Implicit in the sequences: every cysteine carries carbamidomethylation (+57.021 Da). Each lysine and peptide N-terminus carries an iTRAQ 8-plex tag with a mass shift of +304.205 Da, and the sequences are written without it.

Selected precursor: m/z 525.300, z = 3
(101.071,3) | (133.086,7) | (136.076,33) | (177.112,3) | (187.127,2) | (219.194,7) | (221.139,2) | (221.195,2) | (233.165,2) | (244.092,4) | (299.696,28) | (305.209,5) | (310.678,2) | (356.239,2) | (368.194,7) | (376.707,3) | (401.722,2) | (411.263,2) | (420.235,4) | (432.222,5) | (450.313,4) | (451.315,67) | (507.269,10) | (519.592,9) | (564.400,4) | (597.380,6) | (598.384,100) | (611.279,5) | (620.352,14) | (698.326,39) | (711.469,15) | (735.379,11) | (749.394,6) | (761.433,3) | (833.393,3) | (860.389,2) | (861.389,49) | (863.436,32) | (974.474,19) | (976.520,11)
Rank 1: SDIDQLFK
Reliability: probable
Modifications: only the fixed ones | Theoretical neutral mass: 1572.8973 Da | Backbone bonds with an ion: 6 of 7 | Protein's organism: Phaeodactylum tricornutum | Order taken from the database: S1-D2
Identified fragments: imm. Q = 101.07, internal-DQ = 244.09, y2^2 = 299.70, intact tag = 305.21, y3^2 = 356.24, y1 = 451.32, b2 = 507.27, y2 = 598.38, b3 = 620.35, y3 = 711.47, b4 = 735.38, b5 = 863.44, b6 = 976.52

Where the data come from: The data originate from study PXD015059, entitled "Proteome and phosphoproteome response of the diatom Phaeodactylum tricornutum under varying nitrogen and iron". Species of origin: Phaeodactylum tricornutum. The sample: material: cells. Protease used: trypsin. Tandem mass spectra were obtained on LTQ Orbitrap Velos.